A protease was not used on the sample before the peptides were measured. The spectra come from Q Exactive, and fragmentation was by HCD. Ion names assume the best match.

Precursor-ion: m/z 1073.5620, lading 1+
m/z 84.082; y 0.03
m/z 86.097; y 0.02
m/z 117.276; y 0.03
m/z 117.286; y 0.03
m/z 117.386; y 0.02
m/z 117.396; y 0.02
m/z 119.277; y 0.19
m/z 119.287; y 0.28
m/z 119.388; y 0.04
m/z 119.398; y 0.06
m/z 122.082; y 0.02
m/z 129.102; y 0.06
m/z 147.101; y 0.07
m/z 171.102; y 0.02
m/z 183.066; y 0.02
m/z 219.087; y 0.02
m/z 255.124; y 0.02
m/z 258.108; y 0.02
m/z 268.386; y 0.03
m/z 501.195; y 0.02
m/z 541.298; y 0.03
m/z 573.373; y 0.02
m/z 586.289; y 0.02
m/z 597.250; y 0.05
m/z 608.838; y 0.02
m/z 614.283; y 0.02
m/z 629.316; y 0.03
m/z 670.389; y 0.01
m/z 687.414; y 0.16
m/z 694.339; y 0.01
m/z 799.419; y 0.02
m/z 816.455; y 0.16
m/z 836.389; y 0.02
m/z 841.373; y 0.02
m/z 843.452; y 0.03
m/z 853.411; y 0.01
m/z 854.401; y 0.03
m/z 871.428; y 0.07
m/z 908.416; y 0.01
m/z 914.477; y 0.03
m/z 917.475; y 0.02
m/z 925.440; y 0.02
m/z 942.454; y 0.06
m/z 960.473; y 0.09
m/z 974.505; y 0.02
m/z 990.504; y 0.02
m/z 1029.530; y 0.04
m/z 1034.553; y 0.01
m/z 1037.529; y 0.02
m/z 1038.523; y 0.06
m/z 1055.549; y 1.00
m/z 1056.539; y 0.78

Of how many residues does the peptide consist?
The peptide has 9 residues.

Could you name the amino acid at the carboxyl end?
Leucine or isoleucine, symbol L/I.

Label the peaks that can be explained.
{"573.37": "y5", "687.41": "y6", "816.46": "y7", "258.11": "b2", "501.20": "b4", "614.28": "b5", "871.43": "b7", "942.45": "b8", "670.39": "y6-NH3", "597.25": "b5-NH3", "853.41": "b7-H2O", "854.40": "b7-NH3", "925.44": "b8-NH3", "1055.55": "precursor-H2O", "1056.54": "precursor-NH3", "86.10": "Imm-L/I"}

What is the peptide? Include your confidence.
QEENITRAL (0.99)

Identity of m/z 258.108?
Ion b2 is the peak at m/z 258.108: the first 2 residues (QE), charge 1+.

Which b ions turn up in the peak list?
b2, b4, b5, b7 and b8.